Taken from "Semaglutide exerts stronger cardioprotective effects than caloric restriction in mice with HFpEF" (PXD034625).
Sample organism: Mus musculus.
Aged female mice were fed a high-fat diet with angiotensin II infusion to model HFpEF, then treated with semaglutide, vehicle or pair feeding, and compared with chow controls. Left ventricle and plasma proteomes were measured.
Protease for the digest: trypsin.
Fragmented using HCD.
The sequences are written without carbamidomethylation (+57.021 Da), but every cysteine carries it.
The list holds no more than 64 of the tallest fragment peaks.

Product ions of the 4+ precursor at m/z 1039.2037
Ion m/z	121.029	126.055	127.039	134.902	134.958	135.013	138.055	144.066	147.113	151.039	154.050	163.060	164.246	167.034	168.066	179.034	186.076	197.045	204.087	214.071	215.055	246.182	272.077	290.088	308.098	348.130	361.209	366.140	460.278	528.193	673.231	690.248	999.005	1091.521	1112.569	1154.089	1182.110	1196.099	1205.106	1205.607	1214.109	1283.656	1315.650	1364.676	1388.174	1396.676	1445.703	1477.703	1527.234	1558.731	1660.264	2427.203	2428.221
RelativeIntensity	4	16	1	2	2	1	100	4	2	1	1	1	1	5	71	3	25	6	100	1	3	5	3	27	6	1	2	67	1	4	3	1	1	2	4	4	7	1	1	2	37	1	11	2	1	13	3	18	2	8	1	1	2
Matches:
1. IN(HexNAc4Hex5NeuGc1)VSYTGERPSSNM(ox)VIVDVK - fairly confident
Mods: an N-glycan of composition HexNAc4Hex5NeuGc1 on N2 and oxidation on M14 | Elemental formula: C168H277N31O87S | Theoretical neutral mass: 4152.7925 Da | Mass error: -1.6 ppm | Intensity explained: 86% | Protein match: Pregnancy zone protein (Pzp, Q61838) | Taxon: Mus musculus | Observed mass: 4152.786 Da | Residues whose order the peaks leave open: I1-N2, V3-I16
Marked peaks:
y1 147.113
y2 246.182
y3 361.209
y4 460.278
y18²⁺ 999.005
oxonium HexNAc fragment 138.055
oxonium HexNAc fragment 144.066
oxonium HexNAc-2H2O 168.066
oxonium HexNAc-H2O 186.076
oxonium HexNAc 204.087
oxonium NeuGc-H2O 290.088
oxonium NeuGc 308.098
oxonium HexHexNAc 366.140
oxonium Hex2HexNAc 528.193
Y0²⁺ 1112.569
Y1²⁺ 1214.109
Y2²⁺ 1315.650
Y3²⁺ 1396.676
Y4²⁺ 1477.703
Y5²⁺ 1558.731
Y1 2427.203
Y1+i 2428.221